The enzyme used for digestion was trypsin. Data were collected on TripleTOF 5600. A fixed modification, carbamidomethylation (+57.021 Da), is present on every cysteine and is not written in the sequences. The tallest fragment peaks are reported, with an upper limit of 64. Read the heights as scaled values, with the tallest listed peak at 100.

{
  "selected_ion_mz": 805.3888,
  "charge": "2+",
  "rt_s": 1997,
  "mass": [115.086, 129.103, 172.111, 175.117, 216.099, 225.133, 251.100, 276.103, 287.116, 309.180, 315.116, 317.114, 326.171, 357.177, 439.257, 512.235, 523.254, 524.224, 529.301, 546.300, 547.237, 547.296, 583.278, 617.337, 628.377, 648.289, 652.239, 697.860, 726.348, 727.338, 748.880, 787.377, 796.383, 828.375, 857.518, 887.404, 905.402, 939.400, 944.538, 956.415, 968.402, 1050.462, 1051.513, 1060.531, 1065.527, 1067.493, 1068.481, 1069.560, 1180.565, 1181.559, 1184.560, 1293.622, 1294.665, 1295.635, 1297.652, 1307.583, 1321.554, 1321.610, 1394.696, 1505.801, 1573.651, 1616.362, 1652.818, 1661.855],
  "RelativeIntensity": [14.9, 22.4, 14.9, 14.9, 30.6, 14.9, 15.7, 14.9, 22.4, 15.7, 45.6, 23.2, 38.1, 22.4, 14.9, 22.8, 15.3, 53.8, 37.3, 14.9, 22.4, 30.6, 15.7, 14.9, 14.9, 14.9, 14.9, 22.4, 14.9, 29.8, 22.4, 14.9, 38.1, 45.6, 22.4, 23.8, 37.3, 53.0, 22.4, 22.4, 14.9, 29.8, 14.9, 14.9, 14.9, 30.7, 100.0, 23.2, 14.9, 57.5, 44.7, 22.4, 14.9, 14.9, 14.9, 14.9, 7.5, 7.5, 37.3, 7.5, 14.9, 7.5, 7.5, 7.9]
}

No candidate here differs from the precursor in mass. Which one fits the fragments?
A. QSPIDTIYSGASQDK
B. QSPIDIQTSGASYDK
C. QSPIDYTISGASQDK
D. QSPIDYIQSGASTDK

Which one? B, QSPIDIQTSGASYDK. In terms of matched b and y ions, the counts are 4 for A, 9 for B, 4 for C and 4 for D.

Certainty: very strong, 99%
Annotation: 129.103 = y1-H2O | 216.099 = b2 | 357.177 = int(DIQ) | 439.257 = int(PIDI) | 512.235 = y4 | 523.254 = b5-H2O | 583.278 = y5 | 697.860 = y13 2+ | 727.338 = y7 | 796.383 = precursor-H2O 2+ | 828.375 = y8 | 939.400 = y9-NH3 | 956.415 = y9 | 1051.513 = y10-H2O | 1184.560 = y11 | 1297.652 = y12 | 1394.696 = y13